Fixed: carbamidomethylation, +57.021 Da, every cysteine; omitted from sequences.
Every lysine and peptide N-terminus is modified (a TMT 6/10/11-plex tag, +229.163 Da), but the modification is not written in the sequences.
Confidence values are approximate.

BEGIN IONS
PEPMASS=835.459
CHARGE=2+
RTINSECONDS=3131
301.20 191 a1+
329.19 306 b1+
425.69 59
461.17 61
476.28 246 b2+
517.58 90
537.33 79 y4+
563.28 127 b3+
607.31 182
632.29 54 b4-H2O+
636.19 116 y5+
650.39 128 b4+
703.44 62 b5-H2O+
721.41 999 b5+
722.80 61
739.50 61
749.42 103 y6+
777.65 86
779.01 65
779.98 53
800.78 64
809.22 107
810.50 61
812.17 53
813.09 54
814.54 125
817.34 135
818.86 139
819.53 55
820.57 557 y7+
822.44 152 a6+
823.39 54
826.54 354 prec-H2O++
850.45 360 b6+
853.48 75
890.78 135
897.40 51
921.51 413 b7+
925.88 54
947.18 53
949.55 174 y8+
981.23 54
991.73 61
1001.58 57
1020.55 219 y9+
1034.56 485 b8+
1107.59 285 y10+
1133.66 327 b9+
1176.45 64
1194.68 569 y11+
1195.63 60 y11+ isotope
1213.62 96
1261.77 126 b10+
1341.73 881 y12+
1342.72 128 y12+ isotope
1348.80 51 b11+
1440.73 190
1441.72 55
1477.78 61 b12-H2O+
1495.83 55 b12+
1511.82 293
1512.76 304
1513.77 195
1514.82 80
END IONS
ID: VFSSAEALVQSFR
Posterior probability: 0.99
Modified residues: only the fixed ones; Calculated monoisotopic mass: 1668.9038 Da; Share of listed intensity explained: 69%; Bond coverage: 12 of 12; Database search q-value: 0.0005; Protein: Ubiquitin-protein ligase E3A (UBE3A, Q05086); Order taken from the database: none

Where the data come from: The material is from Homo sapiens. Conditions of this sample: material: cell line lysate. Proteins were proteolysed with trypsin. The fragmentation method was CID, and the measurements were made on Orbitrap Fusion. Fragment tolerance: 0.5 m/z.